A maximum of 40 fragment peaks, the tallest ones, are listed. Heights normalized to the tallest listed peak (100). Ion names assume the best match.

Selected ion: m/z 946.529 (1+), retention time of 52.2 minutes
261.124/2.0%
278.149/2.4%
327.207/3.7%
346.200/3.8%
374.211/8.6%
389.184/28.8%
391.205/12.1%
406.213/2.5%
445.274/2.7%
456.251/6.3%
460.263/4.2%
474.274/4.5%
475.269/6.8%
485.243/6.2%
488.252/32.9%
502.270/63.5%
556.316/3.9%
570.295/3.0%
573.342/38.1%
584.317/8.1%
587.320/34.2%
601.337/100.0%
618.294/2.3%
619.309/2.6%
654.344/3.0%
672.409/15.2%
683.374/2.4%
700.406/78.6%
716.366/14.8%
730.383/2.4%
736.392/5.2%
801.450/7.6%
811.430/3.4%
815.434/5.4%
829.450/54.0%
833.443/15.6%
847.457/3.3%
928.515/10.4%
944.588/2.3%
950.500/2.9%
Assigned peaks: 261.12 -> internal PY, 327.21 -> internal QVV, 346.20 -> y3, 374.21 -> b3, 389.18 -> internal PYQ, 391.21 -> internal YQV, 445.27 -> y4, 456.25 -> internal QVVE, 474.27 -> a4, 485.24 -> b4-NH3, 488.25 -> internal PYQV, 502.27 -> b4, 573.34 -> a5, 584.32 -> b5-NH3, 587.32 -> internal PYQVV, 601.34 -> b5, 672.41 -> a6, 683.37 -> b6-NH3, 700.41 -> b6, 716.37 -> internal PYQVVE, 736.39 -> y6, 801.45 -> a7, 811.43 -> b7-H2O, 815.43 -> y7-H2O, 829.45 -> b7, 833.44 -> y7, 928.52 -> precursor-H2O
Top candidate: LPYQVVEV
Chance of being right: 99%
Monoisotopic mass: 945.5171 Da
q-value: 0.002
Protein's organism: Homo sapiens
Order taken from the database: none

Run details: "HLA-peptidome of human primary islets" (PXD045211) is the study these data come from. Origin (species): Homo sapiens. Experimental condition: material: pancreatic islets; clinical group: non-diabetic donor; treatment: none (untreated); extract: HLA class I-bound peptides (W6/32 immunoprecipitation). No protease digestion was performed before the peptides were measured. MS used: timsTOF SCP.